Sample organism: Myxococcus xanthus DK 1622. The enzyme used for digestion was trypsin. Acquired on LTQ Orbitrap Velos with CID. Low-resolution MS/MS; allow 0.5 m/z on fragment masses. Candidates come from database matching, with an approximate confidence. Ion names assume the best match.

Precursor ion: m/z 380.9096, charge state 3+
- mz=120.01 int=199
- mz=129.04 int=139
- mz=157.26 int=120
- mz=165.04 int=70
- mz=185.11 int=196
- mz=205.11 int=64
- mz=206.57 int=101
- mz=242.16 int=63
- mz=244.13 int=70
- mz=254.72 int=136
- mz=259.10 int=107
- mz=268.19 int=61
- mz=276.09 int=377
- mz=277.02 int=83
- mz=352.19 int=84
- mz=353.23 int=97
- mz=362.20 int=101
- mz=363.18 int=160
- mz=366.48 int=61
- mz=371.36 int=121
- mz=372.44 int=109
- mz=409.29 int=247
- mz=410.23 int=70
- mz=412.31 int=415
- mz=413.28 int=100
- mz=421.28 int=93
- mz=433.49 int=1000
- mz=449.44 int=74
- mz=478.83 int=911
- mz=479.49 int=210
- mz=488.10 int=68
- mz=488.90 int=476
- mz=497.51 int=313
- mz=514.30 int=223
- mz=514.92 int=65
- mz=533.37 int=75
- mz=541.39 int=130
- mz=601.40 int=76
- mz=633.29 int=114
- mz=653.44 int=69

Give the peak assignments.
* 244.13 = y2 +PK
* 412.31 = y4 +PA
* 653.44 = y6 +LK
* 433.49 = y8 2+ +VI
* 497.51 = y9 2+ +Q
* 276.09 = b2 +FQ
* 601.40 = b5 +VIL
* 449.44 = b8 2+ +KPA
* 129.04 = y1-H2O
* 259.10 = b2-NH3
* 120.01 = F immonium
* 413.28 = y4 isotope

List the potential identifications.
FQVILKPAPK
Confidence: high, 99%

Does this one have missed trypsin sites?
No missed sites.

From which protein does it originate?
Glycine--tRNA ligase alpha subunit (glyQ, Q1D7S0), residues 77 to 86.

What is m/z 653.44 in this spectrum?
That's y6 at m/z 653.44, in other words the last 6 residues (LKPAPK), charge 1+.

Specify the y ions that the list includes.
y2, y4, y6, y8 and y9.